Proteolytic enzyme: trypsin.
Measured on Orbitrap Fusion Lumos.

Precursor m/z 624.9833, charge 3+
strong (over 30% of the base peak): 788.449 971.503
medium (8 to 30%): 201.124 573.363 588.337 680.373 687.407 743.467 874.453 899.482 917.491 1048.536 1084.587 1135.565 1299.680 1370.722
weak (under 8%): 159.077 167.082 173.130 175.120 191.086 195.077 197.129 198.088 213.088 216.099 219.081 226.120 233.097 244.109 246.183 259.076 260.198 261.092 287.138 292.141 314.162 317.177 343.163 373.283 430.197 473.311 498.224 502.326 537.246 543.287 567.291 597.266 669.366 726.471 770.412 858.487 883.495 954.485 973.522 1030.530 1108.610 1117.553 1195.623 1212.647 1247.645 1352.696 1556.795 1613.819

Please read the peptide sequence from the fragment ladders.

The precursor at m/z 624.9833, charge 3+, has a neutral mass of 1871.928 Da.

y series | from C-terminus | start H2O + H+ (19.018):
y1 175.120: +156.102 = R
y? 567.291: +392.171 = a gap (residues unknown)
y? 680.373: +113.082 = L/I
y? 874.453: +194.080 = H(+57.02)
y? 971.503: +97.050 = P
y? 1084.587: +113.084 = L/I
y? 1212.647: +128.060 = Q
y? 1299.680: +87.033 = S
y? 1370.722: +71.042 = A
y? 1556.795: +186.073 = W
y? 1613.819: +57.024 = G
Remainder from the last y ion to MH+: 259.12 = a gap that could be C(+57.02) + V, or K + M, or M + Q

Sequence with mass gaps: [259.12]GWASQLPH(+57.02)L[392.171]R. Any L could be I.

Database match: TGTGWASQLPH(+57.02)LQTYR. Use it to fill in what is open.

259.12: TGT, 259.117 by calculation
392.171: QTY, 392.170 by calculation
The whole peptide comes to 1871.928 Da, against 1871.928 measured.

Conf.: strong
Annotated peaks:
mz,ion
159.077,b2
175.120,y1
198.088,int(SQ-18)
216.099,int(SQ)
244.109,int(GW)
292.141,int(PH(+57.02))
567.291,y4
680.373,y5
874.453,y6
954.485,y7-17
971.503,y7
1084.587,y8
1195.623,y9-17
1212.647,y9
1299.680,y10
1352.696,y11-18
1370.722,y11
1556.795,y12
1613.819,y13